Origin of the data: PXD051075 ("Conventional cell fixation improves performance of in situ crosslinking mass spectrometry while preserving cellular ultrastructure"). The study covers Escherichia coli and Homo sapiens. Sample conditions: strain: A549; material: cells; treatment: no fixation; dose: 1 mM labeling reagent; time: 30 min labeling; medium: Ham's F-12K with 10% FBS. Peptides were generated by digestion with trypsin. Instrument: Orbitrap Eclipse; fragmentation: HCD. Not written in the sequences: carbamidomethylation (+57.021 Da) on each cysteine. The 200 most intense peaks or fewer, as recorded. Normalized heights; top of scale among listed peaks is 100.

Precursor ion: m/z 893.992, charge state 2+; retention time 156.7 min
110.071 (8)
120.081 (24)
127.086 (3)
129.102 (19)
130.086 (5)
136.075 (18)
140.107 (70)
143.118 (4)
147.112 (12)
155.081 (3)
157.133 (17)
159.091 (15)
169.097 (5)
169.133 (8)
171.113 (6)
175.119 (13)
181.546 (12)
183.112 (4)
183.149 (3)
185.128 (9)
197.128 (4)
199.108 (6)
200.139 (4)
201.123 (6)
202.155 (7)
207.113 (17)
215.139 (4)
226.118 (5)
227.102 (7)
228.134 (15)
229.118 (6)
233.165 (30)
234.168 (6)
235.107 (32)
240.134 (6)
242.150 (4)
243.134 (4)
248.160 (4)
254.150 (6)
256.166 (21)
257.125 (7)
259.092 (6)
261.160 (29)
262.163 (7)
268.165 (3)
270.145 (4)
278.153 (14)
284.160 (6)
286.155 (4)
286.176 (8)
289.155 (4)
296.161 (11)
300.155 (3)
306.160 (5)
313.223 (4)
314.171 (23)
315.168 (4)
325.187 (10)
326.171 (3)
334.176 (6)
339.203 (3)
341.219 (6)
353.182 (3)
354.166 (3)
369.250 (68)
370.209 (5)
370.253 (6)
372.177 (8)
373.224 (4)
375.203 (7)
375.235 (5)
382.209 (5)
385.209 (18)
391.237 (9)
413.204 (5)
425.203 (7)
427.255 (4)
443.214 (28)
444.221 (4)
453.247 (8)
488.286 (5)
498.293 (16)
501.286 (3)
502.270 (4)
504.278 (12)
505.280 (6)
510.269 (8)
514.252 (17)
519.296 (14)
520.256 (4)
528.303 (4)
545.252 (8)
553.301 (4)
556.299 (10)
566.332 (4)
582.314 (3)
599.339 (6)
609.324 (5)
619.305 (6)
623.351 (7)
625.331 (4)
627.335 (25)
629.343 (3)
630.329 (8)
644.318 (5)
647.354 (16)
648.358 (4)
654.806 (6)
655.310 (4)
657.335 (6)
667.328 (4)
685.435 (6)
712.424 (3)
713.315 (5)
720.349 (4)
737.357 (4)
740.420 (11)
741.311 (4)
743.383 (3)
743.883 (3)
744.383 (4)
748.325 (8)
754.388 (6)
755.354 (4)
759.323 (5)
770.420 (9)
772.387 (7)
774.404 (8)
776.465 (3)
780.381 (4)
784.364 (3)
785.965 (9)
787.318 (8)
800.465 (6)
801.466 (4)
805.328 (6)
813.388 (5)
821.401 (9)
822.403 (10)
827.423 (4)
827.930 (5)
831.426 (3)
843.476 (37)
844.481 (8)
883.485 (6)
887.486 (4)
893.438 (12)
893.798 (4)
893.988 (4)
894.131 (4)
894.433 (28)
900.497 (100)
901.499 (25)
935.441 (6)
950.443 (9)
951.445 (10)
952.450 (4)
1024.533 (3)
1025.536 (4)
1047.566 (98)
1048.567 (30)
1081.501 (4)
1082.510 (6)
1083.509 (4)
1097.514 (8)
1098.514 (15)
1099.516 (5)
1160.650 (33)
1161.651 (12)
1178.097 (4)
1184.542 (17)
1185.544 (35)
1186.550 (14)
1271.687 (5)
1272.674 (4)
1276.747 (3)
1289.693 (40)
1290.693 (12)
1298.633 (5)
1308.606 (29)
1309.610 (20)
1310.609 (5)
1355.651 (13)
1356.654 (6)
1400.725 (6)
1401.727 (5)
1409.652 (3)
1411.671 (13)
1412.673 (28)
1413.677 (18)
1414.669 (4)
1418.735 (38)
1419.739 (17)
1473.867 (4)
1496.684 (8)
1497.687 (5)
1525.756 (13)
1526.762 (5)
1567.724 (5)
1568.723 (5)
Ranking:
- IAK(+56.03)EEIFGPVQQIMK [0.90]
Modifications: propionylation on K3
Formula: C82H135N19O23S
Share of listed intensity explained: 44%
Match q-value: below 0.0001
Protein's organism: Homo sapiens
Stretches of unproven order: I1-A2, P9-V10
Annotation: 120.081: Imm-F, 129.102: y1-H2O, 130.086: y1-NH3, 147.112: y1, 157.133: a2, 185.128: b2, 254.150: int(GPV), 278.153: y2, 325.187: int(PVQ), 354.166: int(EEI-H2O), 369.250: b3, 370.209: int(QQI), 370.253: b3+i, 372.177: int(EEI), 373.224: y3-H2O, 382.209: int(GPVQ), 385.209: int(AK(+56.03)E), 391.237: y3, 425.203: int(K(+56.03)EE-H2O), 443.214: int(K(+56.03)EE), 444.221: int(K(+56.03)EE)+i, 453.247: int(PVQQ), 498.293: b4, 501.286: y4-H2O, 502.270: y4-NH3, 514.252: int(AK(+56.03)EE), 519.296: y4, 556.299: int(K(+56.03)EEI), 566.332: int(PVQQI), 599.339: a5, 609.324: b5-H2O, 627.335: b5, 630.329: y5-NH3, 647.354: y5, 648.358: y5+i, 712.424: a6, 740.420: b6, 843.476: y7, 844.481: y7+i, 887.486: b7, 893.988: precursor^2, 900.497: y8, 901.499: y8+i, 1024.533: b9-NH3, 1025.536: b9-NH3+i, 1047.566: y9, 1048.567: y9+i, 1160.650: y10, 1161.651: y10+i, 1271.687: y11-H2O, 1272.674: y11-NH3, 1289.693: y11, 1290.693: y11+i, 1400.725: y12-H2O, 1401.727: y12-H2O+i, 1418.735: y12, 1419.739: y12+i